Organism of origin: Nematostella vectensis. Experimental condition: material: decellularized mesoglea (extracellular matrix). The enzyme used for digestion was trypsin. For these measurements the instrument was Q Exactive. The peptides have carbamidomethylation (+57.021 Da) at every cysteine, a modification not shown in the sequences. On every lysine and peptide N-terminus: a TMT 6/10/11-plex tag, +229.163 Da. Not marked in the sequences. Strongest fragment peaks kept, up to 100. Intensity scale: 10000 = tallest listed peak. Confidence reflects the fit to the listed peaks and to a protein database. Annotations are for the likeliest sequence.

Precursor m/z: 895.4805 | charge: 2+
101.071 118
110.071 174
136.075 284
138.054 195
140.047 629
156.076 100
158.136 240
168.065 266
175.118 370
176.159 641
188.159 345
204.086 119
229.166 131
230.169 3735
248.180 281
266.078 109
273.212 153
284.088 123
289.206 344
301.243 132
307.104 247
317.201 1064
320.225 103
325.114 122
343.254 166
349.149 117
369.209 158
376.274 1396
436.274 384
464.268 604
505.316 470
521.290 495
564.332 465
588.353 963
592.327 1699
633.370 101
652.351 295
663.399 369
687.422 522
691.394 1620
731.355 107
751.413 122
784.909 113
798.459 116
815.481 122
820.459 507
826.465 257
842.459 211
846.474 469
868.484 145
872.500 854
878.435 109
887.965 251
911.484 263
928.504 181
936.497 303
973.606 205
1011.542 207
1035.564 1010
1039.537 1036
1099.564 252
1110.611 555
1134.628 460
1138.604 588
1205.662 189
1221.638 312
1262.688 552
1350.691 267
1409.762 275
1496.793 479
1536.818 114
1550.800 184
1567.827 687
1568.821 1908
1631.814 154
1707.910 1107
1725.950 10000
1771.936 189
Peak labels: imm(Q) (101.071) | imm(Y) (136.075) | whole tag (230.169) | a1 (289.206) | b1 (317.201) | int. YGQ (349.149) | y1 (376.274) | a2 (436.274) | b2 (464.268) | y2 (505.316) | b3 (521.290) | a4 (564.332) | y3-CH4SO (588.353) | b4 (592.327) | y3 (652.351) | a5 (663.399) | y4-CH4SO (687.422) | b5 (691.394) | y4 (751.413) | y5-CH4SO (815.481) | y6-CH4SO (872.500) | b7 (911.484) | y6 (936.497) | a8 (1011.542) | y7-CH4SO (1035.564) | b8 (1039.537) | y7 (1099.564) | a9 (1110.611) | y8-CH4SO (1134.628) | b9 (1138.604) | y9-CH4SO (1205.662) | b10-CH4SO (1221.638) | y10-CH4SO (1262.688) | b11-CH4SO (1350.691) | y11-CH4SO (1409.762)
Plausible peptides:
1. SFGAVYGQVM[Oxidation]EK (0.99)
Formula: C75[13C]8H130N16[15N]2O23S
Monoisotopic mass: 1788.9486 Da
Precursor error: -1.2 ppm
Share of listed intensity explained: 50%
Protein's organism: Nematostella vectensis